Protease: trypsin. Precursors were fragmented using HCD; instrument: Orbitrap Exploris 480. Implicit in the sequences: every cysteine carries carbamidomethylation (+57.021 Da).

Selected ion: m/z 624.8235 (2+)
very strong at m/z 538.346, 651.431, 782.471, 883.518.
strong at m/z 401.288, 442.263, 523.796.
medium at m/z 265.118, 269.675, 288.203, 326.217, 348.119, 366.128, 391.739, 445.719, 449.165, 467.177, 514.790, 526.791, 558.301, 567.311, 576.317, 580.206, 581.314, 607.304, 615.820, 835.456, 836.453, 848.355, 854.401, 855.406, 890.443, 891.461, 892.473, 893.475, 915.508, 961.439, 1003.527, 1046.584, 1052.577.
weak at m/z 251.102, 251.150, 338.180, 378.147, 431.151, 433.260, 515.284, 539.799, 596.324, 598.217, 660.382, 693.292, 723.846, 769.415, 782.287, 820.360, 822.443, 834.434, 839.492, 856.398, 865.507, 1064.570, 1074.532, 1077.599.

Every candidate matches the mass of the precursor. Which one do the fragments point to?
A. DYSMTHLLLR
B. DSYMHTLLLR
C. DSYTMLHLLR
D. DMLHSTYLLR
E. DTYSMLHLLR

Candidate C. How many b and y ions match? 12 for A, 11 for B, 18 for C, 6 for D and 13 for E.

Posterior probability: 99%
Peaks accounted for: 883.518 is y7, 538.346 is y4, 782.471 is y6, 651.431 is y5, 523.796 is y8^2, 401.288 is y3, 442.263 is y7^2, 449.165 is b4-H2O, 1046.584 is y8, 348.119 is b3-H2O, 615.820 is p-H2O^2, 467.177 is b4, 288.203 is y2, 567.311 is y9^2, 265.118 is int YT, 580.206 is b5-H2O, 366.128 is b3, 391.739 is y6^2, 961.439 is b8, 326.217 is y5^2, 514.790 is y8-H2O^2, 848.355 is b7, 558.301 is y9-H2O^2, 251.102 is int SY, 865.507 is y7-H2O, 515.284 is y8-NH3^2, 1074.532 is b9, 598.217 is b5, 251.150 is int LH, 433.260 is y7-H2O^2, 693.292 is b6-H2O